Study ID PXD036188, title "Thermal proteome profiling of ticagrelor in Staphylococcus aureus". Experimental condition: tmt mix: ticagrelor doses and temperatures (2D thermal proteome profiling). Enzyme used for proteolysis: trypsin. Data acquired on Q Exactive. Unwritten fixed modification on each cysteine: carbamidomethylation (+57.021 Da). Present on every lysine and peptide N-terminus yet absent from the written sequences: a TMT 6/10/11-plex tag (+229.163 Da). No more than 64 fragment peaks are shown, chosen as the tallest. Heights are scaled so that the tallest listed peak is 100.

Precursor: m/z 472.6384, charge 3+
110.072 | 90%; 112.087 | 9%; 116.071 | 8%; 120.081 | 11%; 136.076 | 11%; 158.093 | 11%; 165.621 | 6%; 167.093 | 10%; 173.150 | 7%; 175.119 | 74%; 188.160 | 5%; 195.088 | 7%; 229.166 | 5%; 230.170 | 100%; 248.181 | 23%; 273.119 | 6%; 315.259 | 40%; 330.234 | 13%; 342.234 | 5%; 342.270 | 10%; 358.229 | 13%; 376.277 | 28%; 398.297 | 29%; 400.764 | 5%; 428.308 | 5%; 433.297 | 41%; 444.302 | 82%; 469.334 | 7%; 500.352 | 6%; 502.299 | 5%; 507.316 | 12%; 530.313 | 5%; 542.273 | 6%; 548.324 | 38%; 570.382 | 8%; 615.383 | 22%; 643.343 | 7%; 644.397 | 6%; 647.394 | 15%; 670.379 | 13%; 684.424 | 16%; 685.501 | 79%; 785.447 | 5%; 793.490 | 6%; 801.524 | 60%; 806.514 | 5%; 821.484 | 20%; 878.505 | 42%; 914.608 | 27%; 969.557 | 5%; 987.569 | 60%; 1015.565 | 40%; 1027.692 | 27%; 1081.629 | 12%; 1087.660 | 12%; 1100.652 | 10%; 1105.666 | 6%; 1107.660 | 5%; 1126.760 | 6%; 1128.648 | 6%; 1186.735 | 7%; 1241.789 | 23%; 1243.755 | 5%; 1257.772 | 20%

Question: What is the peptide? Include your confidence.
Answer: VKDIIVDR (99%)

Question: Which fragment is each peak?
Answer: 112.09: immonium R-NH3 | 158.09: y1-NH3 | 175.12: y1 | 230.17: tag ion | 273.12: y2-NH3 | 502.30: y4 | 615.38: y5 | 801.52: b3 | 914.61: b4 | 1027.69: b5 | 1087.66: y7 | 1126.76: b6 | 1241.79: b7

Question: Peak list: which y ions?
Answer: y1, y4, y5 and y7.

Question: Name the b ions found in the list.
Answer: b3, b4, b5, b6 and b7.

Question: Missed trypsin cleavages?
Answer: It contains 1, located after K2.

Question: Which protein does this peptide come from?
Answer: Acyl carrier protein (acpP, P0A001), residues 7 to 14.